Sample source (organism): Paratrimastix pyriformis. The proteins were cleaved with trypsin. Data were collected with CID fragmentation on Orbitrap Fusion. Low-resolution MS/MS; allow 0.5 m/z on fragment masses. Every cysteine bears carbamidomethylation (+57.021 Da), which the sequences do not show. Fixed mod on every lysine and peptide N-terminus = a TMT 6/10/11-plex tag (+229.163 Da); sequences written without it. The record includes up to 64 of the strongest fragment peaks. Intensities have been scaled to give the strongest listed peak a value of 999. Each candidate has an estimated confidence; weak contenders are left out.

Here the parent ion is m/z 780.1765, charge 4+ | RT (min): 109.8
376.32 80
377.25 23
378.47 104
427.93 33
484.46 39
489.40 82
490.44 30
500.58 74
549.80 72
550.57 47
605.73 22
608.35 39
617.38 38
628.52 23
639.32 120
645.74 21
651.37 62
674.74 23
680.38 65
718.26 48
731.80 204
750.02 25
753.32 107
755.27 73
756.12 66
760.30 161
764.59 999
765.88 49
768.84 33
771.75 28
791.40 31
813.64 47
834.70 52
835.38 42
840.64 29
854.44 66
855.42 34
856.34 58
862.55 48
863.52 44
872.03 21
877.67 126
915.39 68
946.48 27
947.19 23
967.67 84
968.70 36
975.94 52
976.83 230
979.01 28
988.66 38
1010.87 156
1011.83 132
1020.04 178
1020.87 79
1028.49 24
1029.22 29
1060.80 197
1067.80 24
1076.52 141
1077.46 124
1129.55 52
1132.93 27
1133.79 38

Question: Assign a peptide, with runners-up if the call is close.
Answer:
1. TYNM[+15.9949]VIISPILERDEVHMNQIK (0.99)

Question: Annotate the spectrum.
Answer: 376.32 -> y1 | 489.40 -> y2 | 617.38 -> y3 | 862.55 -> y5 | 1020.04 -> y15^2 | 1076.52 -> y16^2 | 608.35 -> b3 | 755.27 -> b4 | 378.47 -> b4^2 | 854.44 -> b5 | 1010.87 -> b15^2 or y15-18^2 | 377.25 -> y1 M+1 | 490.44 -> y2 M+1 | 855.42 -> b5 M+1